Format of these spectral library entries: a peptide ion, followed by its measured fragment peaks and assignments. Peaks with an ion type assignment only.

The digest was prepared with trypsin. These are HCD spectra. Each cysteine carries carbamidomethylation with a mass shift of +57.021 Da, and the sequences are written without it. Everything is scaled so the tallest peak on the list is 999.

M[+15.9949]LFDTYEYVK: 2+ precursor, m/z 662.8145
147.113 410 y1
197.128 76 b2-CH4SO
233.133 999 a2
246.183 128 y2
261.126 176 b2
344.198 68 b3-CH4SO
408.194 98 b3
409.244 153 y3
456.176 52 YEY internal
509.186 105 DTYE internal
538.286 91 y4
630.809 86 precursor-CH4SO^2
701.353 61 y5
802.398 200 y6
917.428 320 y7
1064.496 387 y8
1177.575 67 y9
Confidence in the match: 99%

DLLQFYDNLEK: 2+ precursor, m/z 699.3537
147.113 443 y1
201.124 999 a2
229.119 862 b2
242.150 294 LQ internal
342.203 255 b3
781.375 373 y6
928.445 673 y7
1039.480 290 y8-NH3
Confidence in the match: 99%

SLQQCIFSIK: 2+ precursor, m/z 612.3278
129.103 232 y1-H2O
130.086 130 y1-NH3
133.043 45 imm. C(cam)
147.113 309 y1
173.129 999 a2
201.124 226 b2
257.126 61 QQ internal
260.196 49 y2
311.172 42 b3-H2O
329.182 52 b3
347.229 182 y3
494.298 221 y4
503.264 245 y8-H2O^2
767.416 218 y6
877.468 47 y7-H2O
878.448 124 y7-NH3
895.471 210 y7
1006.504 204 y8-NH3
1023.533 143 y8
Confidence in the match: 99%

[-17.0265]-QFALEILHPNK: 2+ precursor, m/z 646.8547
147.113 202 y1
157.134 201 AL-CO internal
185.130 131 AL internal
199.181 115 IL-CO internal
212.104 170 PN internal
215.139 197 LE-CO internal
227.175 87 IL internal
231.113 185 a2
235.119 90 HP internal
243.134 499 LE internal
244.134 70 y2-NH3
251.153 105 LH internal
259.108 122 b2
261.157 194 y2
302.151 154 a3
314.169 125 ALE internal
330.144 345 b3
340.198 80 y3-H2O
341.184 85 y3-NH3
358.209 999 y3
364.236 174 ILH internal
415.236 238 a4
443.228 402 b4
477.259 219 y4-H2O
482.288 154 y8^2
493.278 182 EILH internal
495.267 297 y4
517.797 87 y9^2
572.276 451 b5
608.354 239 y5
685.358 197 b6
721.436 461 y6
832.474 166 y7-H2O
833.467 102 y7-NH3
850.480 762 y7
963.564 114 y8
1034.607 88 y9
Confidence in the match: 99%